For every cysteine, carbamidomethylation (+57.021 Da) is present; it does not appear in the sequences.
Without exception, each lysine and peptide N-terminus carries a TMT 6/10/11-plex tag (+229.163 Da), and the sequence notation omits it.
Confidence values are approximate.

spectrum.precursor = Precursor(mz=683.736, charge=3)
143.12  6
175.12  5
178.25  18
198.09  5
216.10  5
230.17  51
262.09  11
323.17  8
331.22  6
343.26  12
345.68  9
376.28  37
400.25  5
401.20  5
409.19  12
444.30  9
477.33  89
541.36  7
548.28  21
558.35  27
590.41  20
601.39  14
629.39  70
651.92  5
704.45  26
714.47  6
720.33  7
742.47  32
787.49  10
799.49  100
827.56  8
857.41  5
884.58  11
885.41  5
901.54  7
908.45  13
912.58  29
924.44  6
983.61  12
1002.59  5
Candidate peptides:
1. LTNAIGIATNM[Oxidation]NITK	99%
Elemental formula: C83[13C]8H159N21[15N]2O27S | Monoisotopic mass: 2048.1706 Da | Bonds covered: 12 of 14 | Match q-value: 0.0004 | Protein's organism: Desulfitobacterium hafniense | Measured neutral mass: 2048.186 Da | Order not shown by the fragments: T9-M11
Ions assigned:
mz,ion
198.09,TN-18 internal
216.10,TN internal
230.17,intact tag
262.09,NM[Oxidation] internal
343.26,b1
376.28,y1
444.30,b2
477.33,y2
558.35,b3
590.41,y3
601.39,a4
629.39,b4
704.45,y4
714.47,a5
742.47,b5
787.49,y5-64
799.49,b6
884.58,a7
901.54,y6-64
912.58,b7
983.61,b8
1002.59,y7-64

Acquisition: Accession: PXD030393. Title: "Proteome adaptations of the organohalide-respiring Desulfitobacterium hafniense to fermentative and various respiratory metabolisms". The sample was taken from Desulfitobacterium hafniense DCB-2. Sample details: strain: DCB-2; material: cells; extract: OFF-Gel peptide fraction; fraction: 12. Digested with trypsin. The peptide ions were fragmented by HCD; the mass spectrometer was Orbitrap Fusion Lumos.